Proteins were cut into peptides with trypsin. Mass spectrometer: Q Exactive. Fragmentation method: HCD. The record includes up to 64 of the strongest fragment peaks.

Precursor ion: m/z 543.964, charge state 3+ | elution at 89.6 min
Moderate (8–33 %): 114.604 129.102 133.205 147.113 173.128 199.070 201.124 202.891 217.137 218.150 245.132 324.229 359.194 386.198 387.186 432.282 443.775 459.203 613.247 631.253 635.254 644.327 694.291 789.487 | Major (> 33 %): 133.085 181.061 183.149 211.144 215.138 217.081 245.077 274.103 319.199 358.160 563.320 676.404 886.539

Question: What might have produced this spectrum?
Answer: DELTGDIPIIMLTAK
Assignment confidence: 99%
Alternative assignments: none found

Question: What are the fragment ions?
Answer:
147.113,y1
218.150,y2
319.199,y3
432.282,y4
563.320,y5
676.404,y6
789.487,y7
886.539,y8
443.775,y8²⁺
245.077,b2
358.160,b3
459.203,b4
631.253,b6
129.102,y1-H2O
201.124,y2-NH3
613.247,b6-H2O
217.081,a2
183.149,internal IP-CO
211.144,internal IP
215.138,internal LT
217.137,internal IM-CO
245.132,internal IM
274.103,internal TGD
324.229,internal IPI
387.186,internal LTGD

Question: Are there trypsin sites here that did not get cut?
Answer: Missed cleavages: none.

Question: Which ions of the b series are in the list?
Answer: b2, b3, b4 and b6.

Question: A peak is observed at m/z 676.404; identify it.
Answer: The ion y6 gives the peak at m/z 676.404; it corresponds to the last 6 residues (IMLTAK), charge 1+.